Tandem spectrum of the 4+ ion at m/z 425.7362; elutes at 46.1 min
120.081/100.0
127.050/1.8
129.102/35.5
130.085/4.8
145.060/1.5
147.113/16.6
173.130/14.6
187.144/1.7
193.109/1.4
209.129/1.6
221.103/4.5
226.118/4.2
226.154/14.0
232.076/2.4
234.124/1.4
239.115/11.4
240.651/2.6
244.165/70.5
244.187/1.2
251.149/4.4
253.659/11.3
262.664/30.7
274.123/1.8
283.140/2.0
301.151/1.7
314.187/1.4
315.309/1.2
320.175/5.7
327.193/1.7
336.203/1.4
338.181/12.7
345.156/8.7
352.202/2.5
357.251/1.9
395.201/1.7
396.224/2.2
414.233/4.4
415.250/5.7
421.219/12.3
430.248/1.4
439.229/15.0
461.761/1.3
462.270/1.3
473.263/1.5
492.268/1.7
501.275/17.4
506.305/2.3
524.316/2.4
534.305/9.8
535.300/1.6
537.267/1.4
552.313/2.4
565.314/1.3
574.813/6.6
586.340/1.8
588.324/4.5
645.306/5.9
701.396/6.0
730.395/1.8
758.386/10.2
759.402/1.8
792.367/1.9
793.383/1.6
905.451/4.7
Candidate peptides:
1) SIHTLFGDKLC(cam)AIPK | almost certain
PTMs: carbamidomethylation on C11
Elemental formula: C77H126N20O21S
Calculated monoisotopic mass: 1698.9127 Da
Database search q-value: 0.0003
Protein's organism: Rattus norvegicus
Neutral mass: 1698.916 Da
Residues the ladder does not order: S1-H3, G7-D8, C11-A12
Explained peaks: 120.081 [immonium F]; 129.102 [y1-H2O]; 130.085 [y1-NH3]; 147.113 [y1]; 173.130 [a2]; 221.103 [internal HT-H2O]; 226.154 [y2-H2O]; 232.076 [internal C(cam)A]; 239.115 [internal HT]; 244.165 [y2]; 251.149 [internal IH]; 274.123 [internal LC(cam)]; 301.151 [internal GDK]; 320.175 [b3-H2O]; 338.181 [b3]; 345.156 [internal LC(cam)A]; 357.251 [y3]; 414.233 [internal GDKL]; 415.250 [y7 2+]; 421.219 [b4-H2O]; 439.229 [b4]; 492.268 [y9-H2O 2+]; 501.275 [y9 2+]; 524.316 [a5]; 534.305 [b5-H2O]; 552.313 [b5]; 574.813 [y10 2+]; 588.324 [y5]; 701.396 [y6]

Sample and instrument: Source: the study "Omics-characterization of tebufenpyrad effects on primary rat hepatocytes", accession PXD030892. Material from Rattus norvegicus was analysed. The study examines how the pesticide and mitochondrial complex I inhibitor tebufenpyrad affects liver cells using proteomics. Primary rat hepatocytes were exposed for 24 hours to tebufenpyrad or a DMSO solvent control in triplicate, and both cell lysates and culture media (secretome) were analysed. Conditions of this sample: treatment: vehicle (DMSO); dose: 0 µM (1% DMSO); time: 24 h. The sample was digested using trypsin. Instrument = Q Exactive.